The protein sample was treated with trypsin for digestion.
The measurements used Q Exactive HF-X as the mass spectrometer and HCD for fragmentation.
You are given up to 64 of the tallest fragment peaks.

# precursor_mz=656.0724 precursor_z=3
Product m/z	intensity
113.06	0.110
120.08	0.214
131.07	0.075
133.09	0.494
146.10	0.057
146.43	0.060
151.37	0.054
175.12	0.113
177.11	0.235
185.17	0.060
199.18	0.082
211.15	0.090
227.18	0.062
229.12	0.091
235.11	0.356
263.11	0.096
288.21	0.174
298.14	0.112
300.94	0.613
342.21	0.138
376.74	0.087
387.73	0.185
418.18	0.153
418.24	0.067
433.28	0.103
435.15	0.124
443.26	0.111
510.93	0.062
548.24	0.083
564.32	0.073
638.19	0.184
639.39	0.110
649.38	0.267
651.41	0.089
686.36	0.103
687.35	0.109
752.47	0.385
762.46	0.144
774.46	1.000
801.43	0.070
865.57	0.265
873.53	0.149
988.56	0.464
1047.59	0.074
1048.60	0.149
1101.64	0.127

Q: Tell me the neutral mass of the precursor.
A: In daltons, 1965.195, from (m/z − 1.00728) × 3.

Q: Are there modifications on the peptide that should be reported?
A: The answer is no.

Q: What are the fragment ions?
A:
y1+ 175.12
y4+ 564.32
y6+ 774.46
y6++ 387.73
y7+ 873.53
y8+ 988.56
y9+ 1101.64
b4+ 443.26
b6+ 639.39
b7+ 752.47
b7++ 376.74
b8+ 865.57
b8++ 433.28
LI-CO internal 199.18
PL internal 211.15
LI internal 227.18
ID internal 229.12
IID internal 342.21
PVLIID internal 651.41
immonium F 120.08

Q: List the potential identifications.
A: SQKVPVLIIDVPLLFER
P(correct): 99%
Looks chimeric with: DFGDLIFVDLR (2+, m/z 655.35): b2+ 263.11, y2+ 288.21, b4+ 435.15, b5+ 548.24, y5+ 649.38, y6+ 762.46, y9+ 1047.59